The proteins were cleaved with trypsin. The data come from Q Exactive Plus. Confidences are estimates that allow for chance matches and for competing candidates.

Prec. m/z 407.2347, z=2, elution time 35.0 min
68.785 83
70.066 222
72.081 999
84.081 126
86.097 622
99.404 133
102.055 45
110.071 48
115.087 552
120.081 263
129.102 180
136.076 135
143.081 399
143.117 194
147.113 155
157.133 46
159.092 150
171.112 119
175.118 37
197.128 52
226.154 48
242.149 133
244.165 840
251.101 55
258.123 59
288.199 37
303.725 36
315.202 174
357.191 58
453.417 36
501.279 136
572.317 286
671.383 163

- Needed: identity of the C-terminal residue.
  K, lysine.

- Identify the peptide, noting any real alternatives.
  AAVAWAPK (very high)

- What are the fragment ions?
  {"70.066": "immonium P", "72.081": "immonium V", "84.081": "immonium K-NH3", "115.087": "a2", "129.102": "y1-H2O", "143.081": "b2", "143.117": "internal AV-CO", "147.113": "y1", "159.092": "immonium W", "171.112": "internal AV", "226.154": "y2-H2O", "242.149": "b3", "244.165": "y2", "258.123": "internal AW", "315.202": "y3", "357.191": "internal VAW", "501.279": "y4", "572.317": "y5", "671.383": "y6"}

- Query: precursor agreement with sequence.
  Calculated m/z: 407.2345; error: +0.5 ppm.

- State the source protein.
  MGC82221 protein (MGC82221, Q6IRQ3), residues 12 to 19 (other genes whose proteins hold it: 2).

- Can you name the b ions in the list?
  b2 and b3.